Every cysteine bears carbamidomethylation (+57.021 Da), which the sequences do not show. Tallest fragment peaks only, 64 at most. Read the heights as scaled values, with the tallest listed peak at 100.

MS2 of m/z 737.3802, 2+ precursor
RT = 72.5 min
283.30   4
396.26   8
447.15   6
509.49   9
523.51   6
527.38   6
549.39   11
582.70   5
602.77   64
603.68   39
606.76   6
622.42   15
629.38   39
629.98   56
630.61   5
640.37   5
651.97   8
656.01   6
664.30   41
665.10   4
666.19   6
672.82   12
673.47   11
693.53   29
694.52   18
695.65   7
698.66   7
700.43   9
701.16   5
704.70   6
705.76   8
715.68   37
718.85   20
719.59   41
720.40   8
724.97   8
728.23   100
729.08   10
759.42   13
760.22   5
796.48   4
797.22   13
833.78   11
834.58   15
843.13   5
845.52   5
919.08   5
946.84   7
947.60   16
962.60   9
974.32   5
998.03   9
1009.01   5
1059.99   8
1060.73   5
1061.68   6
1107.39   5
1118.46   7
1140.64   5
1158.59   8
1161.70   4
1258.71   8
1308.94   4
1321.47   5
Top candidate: AGSPTLLNCLMYK(+6.02)
Chance of being right: 0.99
Molecular formula: C58[13C]6H106N16O19S2
Calculated mass: 1472.7463 Da
Error: -0.3 ppm
Intensity explained: 36%
Cleavages seen: 9 of 12
Protein: Dolichyl-diphosphooligosaccharide--protein glycosyltransferase subunit STT3B (Stt3b, Q3TDQ1)
Stretches of unproven order: A1-G2, N8-L10
Fragment matches:
b5-H2O	396.26
y3	447.15
b6	527.38
b7-H2O	622.42
y10++	629.98
b7	640.37
y11-H2O++	664.30
y11++	673.47
parent-H2O++	728.23
y6	834.58
y7	947.60
y8	1060.73
b11-H2O	1140.64
b11	1158.59
y9	1161.70
y10	1258.71
b12	1321.47

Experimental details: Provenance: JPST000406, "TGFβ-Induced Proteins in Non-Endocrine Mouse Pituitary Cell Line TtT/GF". Sample source (organism): Mus musculus. Sample details: strain: TtT/GF; material: cultured cells; silac mix: vehicle (light) and SB431542 TGFβ receptor I inhibitor (heavy); fraction: fraction 14. Proteolytic enzyme: trypsin. Run on LTQ Orbitrap. Fragment m/z values are accurate only to about 0.5.